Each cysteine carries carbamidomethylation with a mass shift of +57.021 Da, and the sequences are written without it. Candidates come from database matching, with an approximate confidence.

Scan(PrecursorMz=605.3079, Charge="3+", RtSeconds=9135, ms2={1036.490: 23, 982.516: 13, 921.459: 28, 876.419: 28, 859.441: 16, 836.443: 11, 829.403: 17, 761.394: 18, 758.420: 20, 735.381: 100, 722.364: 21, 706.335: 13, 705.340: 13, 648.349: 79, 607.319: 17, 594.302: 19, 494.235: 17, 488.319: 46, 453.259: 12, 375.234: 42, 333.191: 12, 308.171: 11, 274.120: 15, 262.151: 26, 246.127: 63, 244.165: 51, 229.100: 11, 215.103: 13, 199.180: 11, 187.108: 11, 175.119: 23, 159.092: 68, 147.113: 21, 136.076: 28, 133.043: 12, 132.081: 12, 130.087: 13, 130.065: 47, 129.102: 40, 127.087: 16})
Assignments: 175.119 [y1+]; 262.151 [y2+]; 375.234 [y3+]; 488.319 [y4+]; 648.349 [y5+]; 735.381 [y6+]; 921.459 [y7+]; 1036.490 [y8+]; 829.403 [y14++]; 761.394 [b7-NH3+]; 876.419 [b8-NH3+]; 129.102 [a1+]; 274.120 [int(WS)]; 133.043 [Imm-C(cam)]; 159.092 [Imm-W]
Ranked matches: {"(carb)-IGHGELKDWSCLLSR": "about even, 55%", "IGHGELK(carb)DWSCLLSR": "about even, 45%"}
These differ only in where the modification sits.
Protein match: Mediator of RNA polymerase II transcription subunit 13 (MED13, Q9UHV7)
Position in protein: 1868-1882
Protein's organism: Homo sapiens

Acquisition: The sample was obtained from Homo sapiens. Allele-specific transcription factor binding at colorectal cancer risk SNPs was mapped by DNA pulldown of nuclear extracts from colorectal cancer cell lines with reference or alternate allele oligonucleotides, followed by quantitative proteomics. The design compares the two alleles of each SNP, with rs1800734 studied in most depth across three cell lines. Sample conditions: strain: LoVo. The sample was digested using trypsin. The spectra were recorded with HCD fragmentation.